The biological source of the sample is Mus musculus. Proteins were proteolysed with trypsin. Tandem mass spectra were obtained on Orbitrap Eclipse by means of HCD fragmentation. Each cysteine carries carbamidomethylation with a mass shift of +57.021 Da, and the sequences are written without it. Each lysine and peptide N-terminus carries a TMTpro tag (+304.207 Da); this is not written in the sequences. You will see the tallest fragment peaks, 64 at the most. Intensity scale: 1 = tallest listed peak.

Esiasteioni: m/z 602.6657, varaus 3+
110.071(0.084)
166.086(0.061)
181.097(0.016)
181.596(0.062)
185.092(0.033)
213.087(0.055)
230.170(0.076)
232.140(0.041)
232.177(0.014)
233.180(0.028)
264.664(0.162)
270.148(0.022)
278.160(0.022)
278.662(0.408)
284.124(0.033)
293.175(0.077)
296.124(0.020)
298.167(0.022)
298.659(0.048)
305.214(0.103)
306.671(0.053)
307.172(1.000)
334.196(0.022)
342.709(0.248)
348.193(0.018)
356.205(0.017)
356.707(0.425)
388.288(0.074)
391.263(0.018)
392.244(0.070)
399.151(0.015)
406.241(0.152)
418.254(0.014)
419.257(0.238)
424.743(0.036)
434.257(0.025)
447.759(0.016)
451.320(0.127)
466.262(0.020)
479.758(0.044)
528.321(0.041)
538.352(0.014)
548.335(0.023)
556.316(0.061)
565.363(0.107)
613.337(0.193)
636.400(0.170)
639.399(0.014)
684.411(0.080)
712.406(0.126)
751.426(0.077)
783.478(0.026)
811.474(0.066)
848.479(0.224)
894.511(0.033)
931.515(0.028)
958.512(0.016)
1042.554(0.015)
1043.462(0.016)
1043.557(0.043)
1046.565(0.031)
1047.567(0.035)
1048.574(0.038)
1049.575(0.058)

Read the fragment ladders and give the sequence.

The precursor sits at m/z 602.6657 with charge 3+, so the neutral mass is 1804.975 Da.

Starting from water plus a proton (19.018), the y series reads from the C-terminus:
y1 451.320: +432.302 = K(+304.21)
y2 565.363: +114.043 = N
y3 636.400: +71.037 = A
y4 751.426: +115.026 = D
y5 848.479: +97.053 = P
What is left from the last y ion to MH+: 957.50 = a stretch of undetermined residues

b ladder as read from the N-terminus, with a proton (1.007) as the base:
b1 419.257: +418.250 = N with the terminal +304.21
b2 556.316: +137.059 = H
b3 613.337: +57.021 = G
b4 712.406: +99.069 = V
b5 811.474: +99.068 = V
b6 958.512: +147.038 = M(+15.99)

The matched peptide is NHGVVM(+15.99)PDANK, calculated mass 1804.975 Da.

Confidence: 0.99
Matched peaks: 110.071 = immonium H, 185.092 = int PD-CO, 213.087 = int PD, 270.148 = b2-NH3 2+, 278.662 = b2 2+, 284.124 = int PDA, 298.167 = b3-H2O 2+, 298.659 = b3-NH3 2+, 305.214 = tag ion, 307.172 = b3 2+, 348.193 = b4-NH3 2+, 356.707 = b4 2+, 391.263 = a1, 406.241 = b5 2+, 419.257 = b1, 424.743 = y5 2+, 451.320 = y1, 479.758 = b6 2+, 528.321 = a2, 548.335 = y2-NH3, 556.316 = b2, 565.363 = y2, 613.337 = b3, 636.400 = y3, 684.411 = a4, 712.406 = b4, 751.426 = y4, 783.478 = a5, 811.474 = b5, 848.479 = y5, 894.511 = b6-CH4SO, 931.515 = y6-CH4SO, 958.512 = b6